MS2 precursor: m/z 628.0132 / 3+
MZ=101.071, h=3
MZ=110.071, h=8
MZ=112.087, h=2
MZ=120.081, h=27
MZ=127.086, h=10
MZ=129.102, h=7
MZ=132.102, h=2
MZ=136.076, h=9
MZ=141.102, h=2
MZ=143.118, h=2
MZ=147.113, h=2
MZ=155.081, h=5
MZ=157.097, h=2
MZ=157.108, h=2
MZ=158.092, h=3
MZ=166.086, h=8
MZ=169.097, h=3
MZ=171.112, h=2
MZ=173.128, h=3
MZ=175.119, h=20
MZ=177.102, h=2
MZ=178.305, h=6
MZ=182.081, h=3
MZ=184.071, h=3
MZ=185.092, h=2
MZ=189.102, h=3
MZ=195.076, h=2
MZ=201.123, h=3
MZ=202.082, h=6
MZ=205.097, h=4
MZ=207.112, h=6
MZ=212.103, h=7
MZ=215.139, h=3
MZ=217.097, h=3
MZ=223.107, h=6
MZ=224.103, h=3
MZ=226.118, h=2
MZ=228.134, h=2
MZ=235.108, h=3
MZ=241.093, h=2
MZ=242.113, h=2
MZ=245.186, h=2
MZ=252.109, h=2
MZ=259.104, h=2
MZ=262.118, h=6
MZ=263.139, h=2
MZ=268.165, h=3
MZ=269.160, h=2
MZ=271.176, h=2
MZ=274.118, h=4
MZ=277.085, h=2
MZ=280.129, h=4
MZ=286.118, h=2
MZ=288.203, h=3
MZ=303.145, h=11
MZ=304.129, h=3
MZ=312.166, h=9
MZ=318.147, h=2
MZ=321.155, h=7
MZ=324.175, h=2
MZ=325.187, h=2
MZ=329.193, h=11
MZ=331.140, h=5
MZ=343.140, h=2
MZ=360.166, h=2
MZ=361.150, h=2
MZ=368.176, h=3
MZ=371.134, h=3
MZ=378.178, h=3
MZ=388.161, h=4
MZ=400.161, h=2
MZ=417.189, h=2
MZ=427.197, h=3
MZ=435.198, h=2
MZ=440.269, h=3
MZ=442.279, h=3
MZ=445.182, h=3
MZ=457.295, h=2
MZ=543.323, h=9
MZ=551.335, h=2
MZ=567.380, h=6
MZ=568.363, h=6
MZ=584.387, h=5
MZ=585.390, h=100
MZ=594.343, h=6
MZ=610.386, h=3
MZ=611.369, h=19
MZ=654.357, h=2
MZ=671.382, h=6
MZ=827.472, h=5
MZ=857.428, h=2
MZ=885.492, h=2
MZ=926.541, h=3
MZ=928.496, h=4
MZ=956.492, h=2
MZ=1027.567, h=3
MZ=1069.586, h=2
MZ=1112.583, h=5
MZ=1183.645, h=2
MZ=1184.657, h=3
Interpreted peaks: none
Plausible peptides: no confident match
Observed mass: 1881.018 Da

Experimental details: Sample source (organism): Scylla paramamosain. Enzyme: trypsin. The instrument was Orbitrap Fusion Lumos, and the fragmentation method was HCD.